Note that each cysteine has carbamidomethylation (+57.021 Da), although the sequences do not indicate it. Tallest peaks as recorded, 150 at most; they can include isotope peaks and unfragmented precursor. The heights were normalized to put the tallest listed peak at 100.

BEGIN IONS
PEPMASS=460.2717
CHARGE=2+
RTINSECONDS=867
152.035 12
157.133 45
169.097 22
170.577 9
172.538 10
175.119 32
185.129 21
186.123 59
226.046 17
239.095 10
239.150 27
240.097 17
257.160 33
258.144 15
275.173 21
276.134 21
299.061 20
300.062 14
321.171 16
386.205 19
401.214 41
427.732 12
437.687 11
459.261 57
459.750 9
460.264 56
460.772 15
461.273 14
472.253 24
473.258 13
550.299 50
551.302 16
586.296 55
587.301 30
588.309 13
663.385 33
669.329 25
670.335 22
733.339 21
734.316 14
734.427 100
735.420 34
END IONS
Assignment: GKAIFQQK
ID confidence: 0.99
Mods: none
Molecular formula: C42H70N12O11
Monoisotopic mass: 918.5287 Da
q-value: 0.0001
Ions assigned:
mz,ion
157.13,internal AI-28
169.10,b2-17
185.13,internal AI
186.12,b2
239.15,b3-18
257.16,b3
258.14,y2-17
275.17,y2
276.13,internal FQ
386.21,y3-17
550.30,y4
551.30,y4 iso1
663.39,y5
734.43,y6

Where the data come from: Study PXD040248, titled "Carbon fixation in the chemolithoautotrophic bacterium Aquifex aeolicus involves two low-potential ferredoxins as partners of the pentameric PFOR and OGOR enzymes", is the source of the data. Sample organism: Aquifex aeolicus. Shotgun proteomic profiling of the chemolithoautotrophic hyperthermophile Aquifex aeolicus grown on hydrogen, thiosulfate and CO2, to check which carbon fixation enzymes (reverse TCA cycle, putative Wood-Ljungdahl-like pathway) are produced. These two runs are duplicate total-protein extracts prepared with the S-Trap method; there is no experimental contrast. Sample conditions: strain: VF5; material: cells; medium: SME mineral medium with thiosulfate under H2/CO2; time: late exponential phase; extract: total protein extract (5% SDS), S-Trap digestion. Proteolytic enzyme: trypsin. Instrument and fragmentation method: Q Exactive, HCD.